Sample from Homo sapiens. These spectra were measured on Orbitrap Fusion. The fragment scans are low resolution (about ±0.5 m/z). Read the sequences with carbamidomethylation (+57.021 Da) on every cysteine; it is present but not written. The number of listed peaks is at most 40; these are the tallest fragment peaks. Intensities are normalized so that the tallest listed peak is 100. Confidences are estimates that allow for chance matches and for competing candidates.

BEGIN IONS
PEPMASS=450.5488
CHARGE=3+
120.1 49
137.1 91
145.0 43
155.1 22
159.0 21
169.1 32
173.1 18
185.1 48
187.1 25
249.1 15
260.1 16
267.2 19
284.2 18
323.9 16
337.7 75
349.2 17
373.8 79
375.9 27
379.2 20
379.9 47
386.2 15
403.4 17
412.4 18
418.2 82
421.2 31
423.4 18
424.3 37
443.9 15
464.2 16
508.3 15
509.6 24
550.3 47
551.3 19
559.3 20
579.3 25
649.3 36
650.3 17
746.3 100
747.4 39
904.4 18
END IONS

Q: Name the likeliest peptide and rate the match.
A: SGDGEGTPVEHVR(+10) (very high)

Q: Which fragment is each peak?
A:
m/z 145.0: b2
m/z 159.0: b4^2
m/z 185.1: y1
m/z 260.1: b3
m/z 267.2: y2-NH3
m/z 284.2: y2
m/z 373.8: y6^2
m/z 421.2: y3
m/z 424.3: y7^2
m/z 508.3: y9-H2O^2
m/z 550.3: y4
m/z 551.3: y4 isotope
m/z 649.3: y5
m/z 650.3: y5 isotope
m/z 746.3: y6
m/z 747.4: y6 isotope
m/z 904.4: y8

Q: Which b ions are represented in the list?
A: b2, b3 and b4.